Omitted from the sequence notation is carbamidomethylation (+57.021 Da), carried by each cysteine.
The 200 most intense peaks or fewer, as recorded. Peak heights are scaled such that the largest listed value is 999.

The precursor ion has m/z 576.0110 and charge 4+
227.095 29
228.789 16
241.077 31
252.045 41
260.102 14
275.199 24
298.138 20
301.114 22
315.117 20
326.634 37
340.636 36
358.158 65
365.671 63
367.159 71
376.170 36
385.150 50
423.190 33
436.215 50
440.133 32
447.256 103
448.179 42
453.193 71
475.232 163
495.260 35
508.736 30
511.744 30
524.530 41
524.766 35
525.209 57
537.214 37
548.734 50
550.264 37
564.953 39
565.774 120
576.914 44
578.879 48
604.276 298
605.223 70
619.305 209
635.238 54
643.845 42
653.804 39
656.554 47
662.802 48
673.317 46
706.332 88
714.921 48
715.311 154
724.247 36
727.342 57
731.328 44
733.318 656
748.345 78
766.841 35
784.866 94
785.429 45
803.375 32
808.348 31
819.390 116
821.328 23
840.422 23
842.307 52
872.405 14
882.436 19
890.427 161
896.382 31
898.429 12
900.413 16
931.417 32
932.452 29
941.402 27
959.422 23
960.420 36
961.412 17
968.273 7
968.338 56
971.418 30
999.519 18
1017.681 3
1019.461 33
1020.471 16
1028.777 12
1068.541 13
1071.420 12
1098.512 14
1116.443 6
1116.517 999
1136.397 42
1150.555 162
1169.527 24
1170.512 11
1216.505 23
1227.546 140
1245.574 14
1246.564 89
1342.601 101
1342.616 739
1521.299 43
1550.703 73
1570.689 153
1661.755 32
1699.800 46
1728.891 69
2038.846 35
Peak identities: 447.256: y4 | 619.305: y6 | 748.345: y7 | 819.390: y8 | 890.427: y9 | 1019.461: y10 | 1116.517: y11 | 1245.574: y12 | 1342.616: y13 | 784.866: y15 2+ | 376.170: b3 | 475.232: b4 | 604.276: b5 | 733.318: b6 | 367.159: b6 2+ | 959.422: b8 | 731.328: y7-NH3 | 365.671: y7-H2O 2+ | 872.405: y9-H2O | 1098.512: y11-H2O | 1227.546: y12-H2O | 662.802: y13-H2O 2+ | 1550.703: y15-H2O | 358.158: b3-H2O | 715.311: b6-H2O | 941.402: b8-H2O | 931.417: a8 | 298.138: int PEA | 1020.471: y10 M+1
Peptide call: KSCVEEPEPEPEAAEGDGDKK [99%]
Chemical formula: C94H149N25O40S | Error: +1.5 ppm | Matched intensity: 59% | Bonds covered: 13 of 20 | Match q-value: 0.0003 | Source protein: Hepatoma-derived growth factor (HDGF, P51858) | Residues: 106-126 | Species: Homo sapiens | Neutral mass: 2300.015 Da

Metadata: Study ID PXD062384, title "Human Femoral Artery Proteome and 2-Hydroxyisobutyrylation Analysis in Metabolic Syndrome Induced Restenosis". The biological material was derived from Homo sapiens. Protein digestion was performed with trypsin. Spectra were acquired on timsTOF Pro. Peaks come from MaxQuant's processed lists, in which most multiply charged fragments are given as 1+.